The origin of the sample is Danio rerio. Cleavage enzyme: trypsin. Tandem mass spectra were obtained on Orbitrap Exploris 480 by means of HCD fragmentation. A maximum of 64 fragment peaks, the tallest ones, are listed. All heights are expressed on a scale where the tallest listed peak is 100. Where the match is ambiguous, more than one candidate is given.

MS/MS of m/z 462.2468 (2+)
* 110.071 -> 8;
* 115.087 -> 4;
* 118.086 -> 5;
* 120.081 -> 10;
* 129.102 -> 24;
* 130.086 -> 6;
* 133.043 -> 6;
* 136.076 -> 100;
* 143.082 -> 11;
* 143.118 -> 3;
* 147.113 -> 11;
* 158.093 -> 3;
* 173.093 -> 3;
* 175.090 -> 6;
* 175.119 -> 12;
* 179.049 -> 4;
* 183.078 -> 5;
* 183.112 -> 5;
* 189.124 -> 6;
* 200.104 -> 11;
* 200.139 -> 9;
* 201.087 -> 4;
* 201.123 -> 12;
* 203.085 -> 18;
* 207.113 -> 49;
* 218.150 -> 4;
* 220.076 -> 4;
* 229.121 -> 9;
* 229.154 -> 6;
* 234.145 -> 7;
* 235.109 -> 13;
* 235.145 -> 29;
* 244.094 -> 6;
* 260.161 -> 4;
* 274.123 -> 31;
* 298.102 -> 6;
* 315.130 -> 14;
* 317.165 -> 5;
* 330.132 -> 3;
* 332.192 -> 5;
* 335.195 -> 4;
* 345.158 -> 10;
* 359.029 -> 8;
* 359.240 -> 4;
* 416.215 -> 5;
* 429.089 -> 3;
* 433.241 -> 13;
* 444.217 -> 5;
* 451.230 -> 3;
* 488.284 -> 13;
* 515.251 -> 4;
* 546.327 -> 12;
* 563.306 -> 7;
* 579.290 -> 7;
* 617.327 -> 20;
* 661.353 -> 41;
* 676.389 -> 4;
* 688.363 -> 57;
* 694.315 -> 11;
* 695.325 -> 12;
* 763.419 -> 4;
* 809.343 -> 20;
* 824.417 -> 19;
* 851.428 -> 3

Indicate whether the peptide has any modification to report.
None.

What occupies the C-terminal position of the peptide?
Residue: lysine (K).

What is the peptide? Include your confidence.
VYDITNAK [0.99]

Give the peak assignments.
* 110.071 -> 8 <unknown>;
* 115.087 -> 4 <unknown>;
* 118.086 -> 5 <unknown>;
* 120.081 -> 10 <unknown>;
* 129.102 -> 24 <y1-H2O>;
* 130.086 -> 6 <y1-NH3>;
* 133.043 -> 6 <unknown>;
* 136.076 -> 100 <imm(Y)>;
* 143.082 -> 11 <unknown>;
* 143.118 -> 3 <unknown>;
* 147.113 -> 11 <y1>;
* 158.093 -> 3 <unknown>;
* 173.093 -> 3 <unknown>;
* 175.090 -> 6 <unknown>;
* 175.119 -> 12 <unknown>;
* 179.049 -> 4 <unknown>;
* 183.078 -> 5 <unknown>;
* 183.112 -> 5 <unknown>;
* 189.124 -> 6 <unknown>;
* 200.104 -> 11 <unknown>;
* 200.139 -> 9 <y2-H2O>;
* 201.087 -> 4 <unknown>;
* 201.123 -> 12 <y2-NH3>;
* 203.085 -> 18 <unknown>;
* 207.113 -> 49 <unknown>;
* 218.150 -> 4 <y2>;
* 220.076 -> 4 <unknown>;
* 229.121 -> 9 <unknown>;
* 229.154 -> 6 <unknown>;
* 234.145 -> 7 <unknown>;
* 235.109 -> 13 <unknown>;
* 235.145 -> 29 <a2>;
* 244.094 -> 6 <unknown>;
* 260.161 -> 4 <unknown>;
* 274.123 -> 31 <unknown>;
* 298.102 -> 6 <unknown>;
* 315.130 -> 14 <unknown>;
* 317.165 -> 5 <unknown>;
* 330.132 -> 3 <unknown>;
* 332.192 -> 5 <y3>;
* 335.195 -> 4 <unknown>;
* 345.158 -> 10 <unknown>;
* 359.029 -> 8 <unknown>;
* 359.240 -> 4 <unknown>;
* 416.215 -> 5 <y4-NH3>;
* 429.089 -> 3 <unknown>;
* 433.241 -> 13 <y4>;
* 444.217 -> 5 <unknown>;
* 451.230 -> 3 <unknown>;
* 488.284 -> 13 <unknown>;
* 515.251 -> 4 <unknown>;
* 546.327 -> 12 <y5>;
* 563.306 -> 7 <unknown>;
* 579.290 -> 7 <unknown>;
* 617.327 -> 20 <unknown>;
* 661.353 -> 41 <y6>;
* 676.389 -> 4 <unknown>;
* 688.363 -> 57 <unknown>;
* 694.315 -> 11 <unknown>;
* 695.325 -> 12 <unknown>;
* 763.419 -> 4 <unknown>;
* 809.343 -> 20 <unknown>;
* 824.417 -> 19 <y7>;
* 851.428 -> 3 <unknown>